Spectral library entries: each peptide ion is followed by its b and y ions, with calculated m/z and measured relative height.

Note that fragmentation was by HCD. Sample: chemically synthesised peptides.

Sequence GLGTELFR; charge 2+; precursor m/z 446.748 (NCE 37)
171.113 18 b2
175.119 25 y1
228.134 4 b3
322.187 13 y2
418.237 5 y7 2+
435.271 27 y3
564.314 23 y4
665.362 13 y5
722.383 100 y6

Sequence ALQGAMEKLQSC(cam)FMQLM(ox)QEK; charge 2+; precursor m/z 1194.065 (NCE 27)
313.187 15 b3
404.214 15 y3
441.246 31 b5
551.249 70 y4
572.286 12 b6
664.333 40 y5
701.329 55 b7
792.392 27 y6
829.424 32 b8
923.432 35 y7
942.508 97 b9
1009.464 13 y16 2+
1037.975 44 y17 2+
1070.566 100 b10
1102.004 30 y18 2+
1121.012 22 b19 2+
1157.598 29 b11
1230.532 36 y9
1317.564 82 y10
1445.622 56 y11
1558.706 42 y12
1595.738 25 b14
1686.801 26 y13
1723.796 15 b15
1836.880 20 b16
1983.916 15 b17

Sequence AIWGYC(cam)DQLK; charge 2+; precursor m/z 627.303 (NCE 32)
147.113 17 y1
185.128 20 b2
260.197 12 y2
388.255 13 y3
413.692 2 y6 2+
428.229 9 b4
503.282 11 y4
535.242 25 y8 2+
663.313 30 y5
826.376 33 y6
883.398 100 y7
1069.477 71 y8